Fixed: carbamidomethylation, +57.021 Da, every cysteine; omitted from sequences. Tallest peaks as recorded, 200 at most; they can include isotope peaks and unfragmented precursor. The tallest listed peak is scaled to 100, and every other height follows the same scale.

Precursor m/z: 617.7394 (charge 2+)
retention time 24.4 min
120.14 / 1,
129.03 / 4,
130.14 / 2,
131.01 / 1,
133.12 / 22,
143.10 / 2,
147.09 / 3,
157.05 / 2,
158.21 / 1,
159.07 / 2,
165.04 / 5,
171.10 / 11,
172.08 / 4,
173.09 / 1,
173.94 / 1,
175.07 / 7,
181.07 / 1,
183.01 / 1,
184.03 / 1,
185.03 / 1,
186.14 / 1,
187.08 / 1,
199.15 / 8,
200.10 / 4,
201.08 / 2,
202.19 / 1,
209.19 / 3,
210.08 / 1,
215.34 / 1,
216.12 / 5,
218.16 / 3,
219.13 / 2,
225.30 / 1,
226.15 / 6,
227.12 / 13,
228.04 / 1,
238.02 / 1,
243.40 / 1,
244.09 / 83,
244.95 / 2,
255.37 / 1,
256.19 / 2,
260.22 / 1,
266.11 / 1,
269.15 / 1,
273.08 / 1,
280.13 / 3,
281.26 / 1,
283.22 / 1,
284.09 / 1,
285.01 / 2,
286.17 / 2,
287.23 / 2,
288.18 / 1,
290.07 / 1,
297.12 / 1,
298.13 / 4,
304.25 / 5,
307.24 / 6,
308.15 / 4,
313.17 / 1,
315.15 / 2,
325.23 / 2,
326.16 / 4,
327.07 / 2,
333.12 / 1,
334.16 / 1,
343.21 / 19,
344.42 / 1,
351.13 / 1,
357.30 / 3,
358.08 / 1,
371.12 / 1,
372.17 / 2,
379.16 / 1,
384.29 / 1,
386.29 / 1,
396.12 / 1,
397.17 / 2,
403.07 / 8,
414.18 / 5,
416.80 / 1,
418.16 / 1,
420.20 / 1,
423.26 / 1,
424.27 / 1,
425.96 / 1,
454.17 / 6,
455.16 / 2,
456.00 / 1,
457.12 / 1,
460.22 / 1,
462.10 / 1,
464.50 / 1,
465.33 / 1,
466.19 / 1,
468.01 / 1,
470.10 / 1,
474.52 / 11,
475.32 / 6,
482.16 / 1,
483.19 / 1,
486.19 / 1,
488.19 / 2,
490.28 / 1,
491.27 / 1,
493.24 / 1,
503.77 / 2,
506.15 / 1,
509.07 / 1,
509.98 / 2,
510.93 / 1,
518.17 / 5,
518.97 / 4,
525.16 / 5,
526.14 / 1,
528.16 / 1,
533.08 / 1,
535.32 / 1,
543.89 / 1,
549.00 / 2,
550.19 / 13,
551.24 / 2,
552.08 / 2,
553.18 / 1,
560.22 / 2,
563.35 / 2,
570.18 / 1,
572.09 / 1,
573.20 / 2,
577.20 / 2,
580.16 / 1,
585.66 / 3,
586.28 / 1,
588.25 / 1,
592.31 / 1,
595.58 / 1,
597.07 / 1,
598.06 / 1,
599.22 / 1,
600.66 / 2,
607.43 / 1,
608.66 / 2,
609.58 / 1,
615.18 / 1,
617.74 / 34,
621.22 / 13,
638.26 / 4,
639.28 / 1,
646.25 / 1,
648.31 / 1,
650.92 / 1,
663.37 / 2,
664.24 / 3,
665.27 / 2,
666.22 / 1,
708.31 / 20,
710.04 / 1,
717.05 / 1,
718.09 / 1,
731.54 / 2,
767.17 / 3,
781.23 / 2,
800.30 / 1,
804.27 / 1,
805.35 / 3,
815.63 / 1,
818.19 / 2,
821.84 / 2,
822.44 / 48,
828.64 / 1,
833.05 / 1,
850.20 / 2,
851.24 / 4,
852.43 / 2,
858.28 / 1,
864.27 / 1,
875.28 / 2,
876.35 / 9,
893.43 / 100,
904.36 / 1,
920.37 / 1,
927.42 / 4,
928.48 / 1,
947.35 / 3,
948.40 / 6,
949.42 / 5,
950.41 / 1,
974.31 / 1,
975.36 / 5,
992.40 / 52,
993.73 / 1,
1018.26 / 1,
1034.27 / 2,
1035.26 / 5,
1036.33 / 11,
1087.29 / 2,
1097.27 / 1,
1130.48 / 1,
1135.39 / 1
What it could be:
- M(+15.99)CCELAFCK	very likely, 90%
PTMs: oxidation on M1 | Chemical formula: C49H79N13O16S4 | Monoisotopic mass: 1233.4651 Da | Precursor mass error: -0.7 ppm | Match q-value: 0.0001
Ion assignments:
147.09,y1
307.24,y2
454.17,y3
525.16,y4
638.26,y5
927.42,y7
1087.29,y8
781.23,b6
129.03,y1-H2O
621.22,y5-NH3
280.13,a2
455.16,y3 iso1
526.14,y4 iso1
639.28,y5 iso1
928.48,y7 iso1

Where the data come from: Species listed for the study: Homo sapiens and Human coronavirus OC43. Conditions of this sample: strain: HEK293; material: cells. For digestion, trypsin was used. Which instrument and fragmentation? Orbitrap Fusion Lumos and HCD. Fragment m/z values are accurate only to about 0.5.